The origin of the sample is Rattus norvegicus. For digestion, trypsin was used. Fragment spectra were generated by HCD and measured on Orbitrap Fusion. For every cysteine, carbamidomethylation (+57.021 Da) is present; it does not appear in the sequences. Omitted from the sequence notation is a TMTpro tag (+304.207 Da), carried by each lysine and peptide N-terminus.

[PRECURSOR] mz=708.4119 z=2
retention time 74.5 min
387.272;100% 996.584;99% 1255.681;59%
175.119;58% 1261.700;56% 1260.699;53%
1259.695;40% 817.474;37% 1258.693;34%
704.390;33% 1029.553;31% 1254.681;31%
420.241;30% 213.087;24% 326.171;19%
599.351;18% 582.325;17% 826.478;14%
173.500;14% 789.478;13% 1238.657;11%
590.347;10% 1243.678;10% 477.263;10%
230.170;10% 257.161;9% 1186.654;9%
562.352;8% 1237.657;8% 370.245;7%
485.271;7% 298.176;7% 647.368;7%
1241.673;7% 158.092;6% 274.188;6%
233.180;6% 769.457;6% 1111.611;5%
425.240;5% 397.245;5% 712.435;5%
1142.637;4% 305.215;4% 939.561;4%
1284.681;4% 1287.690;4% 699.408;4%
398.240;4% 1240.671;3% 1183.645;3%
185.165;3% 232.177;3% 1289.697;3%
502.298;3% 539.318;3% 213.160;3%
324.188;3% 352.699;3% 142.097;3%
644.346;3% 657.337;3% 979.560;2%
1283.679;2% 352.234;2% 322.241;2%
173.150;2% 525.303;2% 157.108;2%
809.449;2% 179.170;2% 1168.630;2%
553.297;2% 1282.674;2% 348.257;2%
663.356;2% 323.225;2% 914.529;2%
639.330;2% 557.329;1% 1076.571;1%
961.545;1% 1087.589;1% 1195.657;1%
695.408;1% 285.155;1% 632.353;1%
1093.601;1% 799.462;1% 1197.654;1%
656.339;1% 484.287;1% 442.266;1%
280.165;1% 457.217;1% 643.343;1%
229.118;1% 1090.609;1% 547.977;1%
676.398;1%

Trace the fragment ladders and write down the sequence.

The precursor, m/z 708.4119 with charge state 2+, has neutral mass 1414.809 Da.

y series, read from the C-terminus, starting from water plus a proton (19.018):
y1 175.119: +156.101 = R
y2 274.188: +99.069 = V
y3 387.272: +113.084 = L/I
y4 502.298: +115.026 = D
y5 599.351: +97.053 = P
y6 712.435: +113.084 = L/I
y7 769.457: +57.022 = G
y8 826.478: +57.021 = G
y9 939.561: +113.083 = L/I
y10 996.584: +57.023 = G
MH+ - last y ion: 419.23 = D with the terminal +304.21

Start at 1.007 (a proton) and follow the b series from the N-terminus:
b1 420.241: +419.234 = D with the terminal +304.21
b2 477.263: +57.022 = G
b3 590.347: +113.084 = L/I
b4 647.368: +57.021 = G
b5 704.390: +57.022 = G
b6 817.474: +113.084 = L/I
b7 914.529: +97.055 = P
b8 1029.553: +115.024 = D
b9 1142.637: +113.084 = L/I
Subtract the last b ion from the whole peptide (MH+, less water): 255.17 = a mass that would fit R + V

Matched peptide: DGLGGLPDIVR. Calculated mass: 1414.810 Da. The masses do not tell L from I, so that choice is not read from the ladders.

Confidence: near certain
Assigned peaks:
- 157.108: y1-H2O
- 158.092: y1-NH3
- 175.119: y1
- 185.165: internal-IV-CO
- 213.087: internal-PD
- 213.160: internal-IV
- 229.118: internal-DI
- 257.161: y2-NH3
- 274.188: y2
- 285.155: internal-GLGG
- 305.215: cleaved tag
- 326.171: internal-LPD
- 370.245: y3-NH3
- 387.272: y3
- 420.241: b1
- 425.240: internal-PDIV
- 477.263: b2
- 484.287: y4-H2O
- 485.271: y4-NH3
- 502.298: y4
- 562.352: a3
- 582.325: y5-NH3
- 590.347: b3
- 599.351: y5
- 647.368: b4
- 676.398: a5
- 695.408: y6-NH3
- 699.408: precursor-H2O^2
- 704.390: b5
- 712.435: y6
- 769.457: y7
- 789.478: a6
- 799.462: b6-H2O
- 809.449: y8-NH3
- 817.474: b6
- 826.478: y8
- 914.529: b7
- 939.561: y9
- 979.560: y10-NH3
- 996.584: y10
- 1029.553: b8
- 1142.637: b9